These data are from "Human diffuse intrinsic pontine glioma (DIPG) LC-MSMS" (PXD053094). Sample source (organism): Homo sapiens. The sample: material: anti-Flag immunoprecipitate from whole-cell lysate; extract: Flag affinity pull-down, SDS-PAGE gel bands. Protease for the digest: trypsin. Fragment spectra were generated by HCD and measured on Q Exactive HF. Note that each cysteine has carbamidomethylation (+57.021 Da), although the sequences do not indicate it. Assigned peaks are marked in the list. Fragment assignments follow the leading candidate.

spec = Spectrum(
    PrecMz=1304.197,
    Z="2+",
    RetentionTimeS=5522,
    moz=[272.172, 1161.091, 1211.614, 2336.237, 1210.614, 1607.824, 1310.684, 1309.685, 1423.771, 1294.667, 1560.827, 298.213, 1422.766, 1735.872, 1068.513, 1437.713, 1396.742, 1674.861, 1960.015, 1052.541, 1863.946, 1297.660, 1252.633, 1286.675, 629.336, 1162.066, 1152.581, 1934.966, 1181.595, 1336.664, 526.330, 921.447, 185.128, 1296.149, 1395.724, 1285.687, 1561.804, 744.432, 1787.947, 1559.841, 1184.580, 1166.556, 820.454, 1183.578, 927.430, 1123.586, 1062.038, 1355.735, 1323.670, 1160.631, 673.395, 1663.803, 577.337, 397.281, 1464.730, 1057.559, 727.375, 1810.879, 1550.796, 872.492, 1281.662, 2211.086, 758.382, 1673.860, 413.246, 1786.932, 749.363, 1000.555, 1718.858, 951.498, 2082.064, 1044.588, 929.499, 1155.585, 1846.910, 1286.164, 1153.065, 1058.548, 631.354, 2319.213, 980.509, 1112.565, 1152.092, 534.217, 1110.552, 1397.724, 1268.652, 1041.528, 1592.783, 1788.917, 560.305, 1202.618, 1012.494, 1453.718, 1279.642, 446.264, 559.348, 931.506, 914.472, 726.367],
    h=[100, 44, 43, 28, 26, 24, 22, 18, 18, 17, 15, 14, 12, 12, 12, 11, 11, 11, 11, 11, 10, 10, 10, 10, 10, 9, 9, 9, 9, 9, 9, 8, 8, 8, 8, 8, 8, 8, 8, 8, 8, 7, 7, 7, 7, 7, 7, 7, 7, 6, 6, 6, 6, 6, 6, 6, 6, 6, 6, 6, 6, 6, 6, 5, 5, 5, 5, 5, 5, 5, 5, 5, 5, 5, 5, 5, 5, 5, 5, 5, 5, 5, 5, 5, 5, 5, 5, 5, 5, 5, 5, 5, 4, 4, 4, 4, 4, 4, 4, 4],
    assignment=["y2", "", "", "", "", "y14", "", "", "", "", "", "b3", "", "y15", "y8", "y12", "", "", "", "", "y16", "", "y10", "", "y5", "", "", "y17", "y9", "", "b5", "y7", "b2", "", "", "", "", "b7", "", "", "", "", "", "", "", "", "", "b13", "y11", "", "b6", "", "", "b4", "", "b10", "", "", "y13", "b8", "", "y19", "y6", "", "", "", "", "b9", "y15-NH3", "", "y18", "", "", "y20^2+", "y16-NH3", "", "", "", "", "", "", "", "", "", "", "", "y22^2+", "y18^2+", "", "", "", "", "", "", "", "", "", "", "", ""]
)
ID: AIIVEFAQQGLNAALFYENKDPR
Confidence: strong, 90%
Molecular formula: C119H183N31O35 | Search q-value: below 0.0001 | From protein: Eukaryotic translation initiation factor 5B (EIF5B, O60841) | Taxon: Homo sapiens | Residues the ladder does not order: N19-D21, P22-R23